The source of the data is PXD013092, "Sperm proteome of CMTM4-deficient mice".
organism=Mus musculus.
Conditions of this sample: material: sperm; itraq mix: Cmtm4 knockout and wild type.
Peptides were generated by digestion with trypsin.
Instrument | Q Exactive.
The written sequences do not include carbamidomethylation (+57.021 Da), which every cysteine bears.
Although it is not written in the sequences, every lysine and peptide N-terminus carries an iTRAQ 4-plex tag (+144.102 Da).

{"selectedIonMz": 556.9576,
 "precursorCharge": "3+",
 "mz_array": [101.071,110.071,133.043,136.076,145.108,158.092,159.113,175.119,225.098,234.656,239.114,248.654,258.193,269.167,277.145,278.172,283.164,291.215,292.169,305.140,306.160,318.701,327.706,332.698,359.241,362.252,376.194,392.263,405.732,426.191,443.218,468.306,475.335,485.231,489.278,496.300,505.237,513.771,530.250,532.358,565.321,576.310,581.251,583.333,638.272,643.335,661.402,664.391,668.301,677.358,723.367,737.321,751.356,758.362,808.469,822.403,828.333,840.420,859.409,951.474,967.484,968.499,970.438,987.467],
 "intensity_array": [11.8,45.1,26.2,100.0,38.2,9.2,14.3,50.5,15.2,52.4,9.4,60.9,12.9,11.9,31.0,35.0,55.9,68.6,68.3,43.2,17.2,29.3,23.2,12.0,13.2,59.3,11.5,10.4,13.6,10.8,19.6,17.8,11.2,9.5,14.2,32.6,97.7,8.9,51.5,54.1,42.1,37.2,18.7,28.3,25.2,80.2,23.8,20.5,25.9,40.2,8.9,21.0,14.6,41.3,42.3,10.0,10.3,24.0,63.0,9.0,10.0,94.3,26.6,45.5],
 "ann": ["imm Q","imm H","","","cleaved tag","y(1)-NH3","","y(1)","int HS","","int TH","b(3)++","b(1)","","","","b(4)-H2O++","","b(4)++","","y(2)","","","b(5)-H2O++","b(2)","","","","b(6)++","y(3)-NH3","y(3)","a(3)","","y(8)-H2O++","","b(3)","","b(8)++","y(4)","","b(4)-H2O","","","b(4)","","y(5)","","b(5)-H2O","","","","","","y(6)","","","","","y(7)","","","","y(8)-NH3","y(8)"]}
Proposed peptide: ITHSVQTDLSHMR
P(correct): 99%
Next best: none
Calculated monoisotopic mass: 1667.8535 Da
Error: -1.5 ppm
Explained intensity: 46%
Backbone bonds with an ion: 12 of 12
Species: Mus musculus
Neutral mass: 1667.851 Da
Stretches of unproven order: none